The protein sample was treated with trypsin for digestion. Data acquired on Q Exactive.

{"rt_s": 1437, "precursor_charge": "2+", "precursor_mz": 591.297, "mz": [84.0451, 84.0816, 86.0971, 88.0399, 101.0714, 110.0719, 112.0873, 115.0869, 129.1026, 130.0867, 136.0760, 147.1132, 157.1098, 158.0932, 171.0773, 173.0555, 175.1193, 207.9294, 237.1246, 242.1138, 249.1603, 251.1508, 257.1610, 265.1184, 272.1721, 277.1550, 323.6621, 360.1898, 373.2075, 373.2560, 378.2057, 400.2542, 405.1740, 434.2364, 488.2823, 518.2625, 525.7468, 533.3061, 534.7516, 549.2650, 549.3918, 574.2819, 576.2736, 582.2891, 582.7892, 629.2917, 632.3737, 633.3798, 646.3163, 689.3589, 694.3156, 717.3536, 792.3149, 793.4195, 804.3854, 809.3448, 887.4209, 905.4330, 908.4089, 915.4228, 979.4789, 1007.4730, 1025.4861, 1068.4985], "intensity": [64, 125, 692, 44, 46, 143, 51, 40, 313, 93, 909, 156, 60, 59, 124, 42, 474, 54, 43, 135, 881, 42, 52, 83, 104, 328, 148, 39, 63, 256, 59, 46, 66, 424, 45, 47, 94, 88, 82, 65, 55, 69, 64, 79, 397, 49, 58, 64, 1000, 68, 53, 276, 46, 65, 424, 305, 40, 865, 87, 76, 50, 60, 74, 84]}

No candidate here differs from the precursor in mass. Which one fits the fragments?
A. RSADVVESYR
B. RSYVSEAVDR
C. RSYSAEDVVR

Candidate C.

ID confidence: 0.99
Fragment matches:
84.0451	imm(E-H2O)
88.0399	imm(D)
112.0873	imm(R-NH3)
136.0760	imm(Y)
157.1098	y1-H2O
158.0932	y1-NH3
175.1193	y1
257.1610	y2-NH3
373.2560	y3
405.1740	b7++
488.2823	y4
582.2891	precursor-H2O++
582.7892	precursor-NH3++
694.3156	b6
792.3149	b7-NH3
809.3448	b7
908.4089	b8
979.4789	a9
1007.4730	b9
1025.4861	y9